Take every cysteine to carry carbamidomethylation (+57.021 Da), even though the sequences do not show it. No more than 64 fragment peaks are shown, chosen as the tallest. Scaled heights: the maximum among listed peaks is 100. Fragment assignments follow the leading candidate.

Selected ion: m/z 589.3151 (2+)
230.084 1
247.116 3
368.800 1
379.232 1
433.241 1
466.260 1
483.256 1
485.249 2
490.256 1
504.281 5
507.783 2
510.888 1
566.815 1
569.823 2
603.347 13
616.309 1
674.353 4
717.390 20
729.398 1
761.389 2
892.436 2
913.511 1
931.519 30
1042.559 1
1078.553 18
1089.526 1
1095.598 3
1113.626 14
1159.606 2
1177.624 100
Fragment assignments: 247.116 b2, 433.241 a3, 466.260 y7 2+, 504.281 y4, 603.347 y5, 674.353 b5, 717.390 y6, 761.389 b6, 913.511 y7-H2O, 931.519 y7, 1078.553 y8, 1177.624 precursor
Top candidate: VM[+15.9949]K[+86.0368]NVSEIR (prob. 90%)
Modifications: oxidation on M2 and hydroxyisobutyrylation on K3; Molecular formula: C49H88N14O17S; Monoisotopic mass: 1176.6173 Da; Precursor error: -1.4 ppm; Intensity explained: 83%; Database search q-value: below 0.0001; Species: Mus musculus; Precursor neutral mass: 1176.616 Da; Residues the ladder does not order: E7-R9

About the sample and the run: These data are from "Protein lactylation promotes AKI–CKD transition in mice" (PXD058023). Sample from Mus musculus. The protease used was trypsin. These spectra were measured on timsTOF Pro. Where isotope peaks gave a fragment's charge, it was converted to its singly charged m/z.